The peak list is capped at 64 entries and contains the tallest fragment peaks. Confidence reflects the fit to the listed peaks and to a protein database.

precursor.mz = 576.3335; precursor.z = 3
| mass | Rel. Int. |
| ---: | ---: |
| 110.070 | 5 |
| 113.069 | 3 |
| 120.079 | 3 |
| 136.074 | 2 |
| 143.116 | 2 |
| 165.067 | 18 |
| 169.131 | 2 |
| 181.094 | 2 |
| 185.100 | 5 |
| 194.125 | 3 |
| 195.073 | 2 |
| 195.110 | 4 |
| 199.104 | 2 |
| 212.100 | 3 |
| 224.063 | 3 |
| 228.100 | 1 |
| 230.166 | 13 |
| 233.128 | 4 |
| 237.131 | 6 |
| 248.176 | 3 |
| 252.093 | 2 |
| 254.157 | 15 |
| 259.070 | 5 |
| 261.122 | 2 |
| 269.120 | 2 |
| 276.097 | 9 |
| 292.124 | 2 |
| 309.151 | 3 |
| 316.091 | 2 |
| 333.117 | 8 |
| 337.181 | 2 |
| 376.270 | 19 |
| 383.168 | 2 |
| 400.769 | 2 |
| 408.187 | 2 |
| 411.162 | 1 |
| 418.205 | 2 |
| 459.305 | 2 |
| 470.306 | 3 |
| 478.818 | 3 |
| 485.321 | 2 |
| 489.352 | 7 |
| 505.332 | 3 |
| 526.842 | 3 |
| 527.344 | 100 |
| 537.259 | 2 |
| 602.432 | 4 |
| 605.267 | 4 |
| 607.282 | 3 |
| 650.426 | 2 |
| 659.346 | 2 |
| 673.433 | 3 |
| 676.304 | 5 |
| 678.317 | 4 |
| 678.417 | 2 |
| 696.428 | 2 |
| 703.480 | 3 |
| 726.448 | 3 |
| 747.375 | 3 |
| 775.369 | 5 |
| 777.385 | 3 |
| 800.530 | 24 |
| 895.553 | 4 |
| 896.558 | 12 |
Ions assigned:
376.27: y_1 +K(tmt)
489.35: y_2 +I
602.43: y_3 +I
703.48: y_4 +T
800.53: y_5 +P
400.77: y_5^2
478.82: y_6^2 +R
527.34: y_7^2 +P
726.45: y_11^2
276.10: b_2 +M(ox)Q
333.12: b_3 +G
470.31: y_6-NH3^2
212.10: b_2-CH4SO
259.07: b_2-NH3
269.12: b_3-CH4SO
316.09: b_3-NH3
181.09: internal-PT-H2O
199.10: internal-PT
254.16: internal-PR
678.42: internal-PRPTII
230.17: whole tag
Candidate peptides:
- M(ox)QGILDPRPTIIK(tmt) | 99%
Elemental formula: C74[13C]4H136N19[15N]O21S; Calculated monoisotopic mass: 1726.0014 Da; Taxon: Mus musculus; Observed mass: 1725.979 Da

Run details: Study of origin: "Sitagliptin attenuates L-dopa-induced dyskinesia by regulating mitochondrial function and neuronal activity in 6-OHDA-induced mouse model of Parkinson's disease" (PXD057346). The sample was taken from Mus musculus. Sample conditions: run type: fraction series; material: striatum; mixed conditions: vehicle + L-dopa and sitagliptin + L-dopa; fraction: fraction 07. Proteins were subjected to digestion with trypsin. Fragmentation: HCD; instrument: Orbitrap Exploris 240.